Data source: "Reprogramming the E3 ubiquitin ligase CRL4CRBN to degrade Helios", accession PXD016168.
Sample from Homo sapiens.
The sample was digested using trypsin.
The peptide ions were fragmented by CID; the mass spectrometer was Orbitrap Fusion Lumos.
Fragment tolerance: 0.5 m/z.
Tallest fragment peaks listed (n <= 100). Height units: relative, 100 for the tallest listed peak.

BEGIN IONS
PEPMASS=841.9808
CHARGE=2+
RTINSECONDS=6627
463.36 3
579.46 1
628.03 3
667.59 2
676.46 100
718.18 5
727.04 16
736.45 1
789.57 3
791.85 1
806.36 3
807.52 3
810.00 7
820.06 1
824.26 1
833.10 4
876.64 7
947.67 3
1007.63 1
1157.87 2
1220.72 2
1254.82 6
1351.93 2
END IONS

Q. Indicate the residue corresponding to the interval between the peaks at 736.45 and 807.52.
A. Spacing 71.07 -> alanine (A), residue mass 71.04.

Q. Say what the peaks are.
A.
463.36	y2+
676.46	y4+
876.64	y6+
947.67	y7+
1157.87	y9+
1254.82	y10+
628.03	y10++
1351.93	y11+
727.04	y12++
736.45	b7+
807.52	b8+
1007.63	b10+
1220.72	b12+
718.18	y12-H2O++
833.10	precursor-H2O++

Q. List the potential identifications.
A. TETPPPLASLNVSK(+229.16)
Probability correct: 99%

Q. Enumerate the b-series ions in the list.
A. b7, b8, b10 and b12.

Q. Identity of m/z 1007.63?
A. The annotation at m/z 1007.63 is b10+, which stands for the first 10 residues (TETPPPLASL), charge 1+.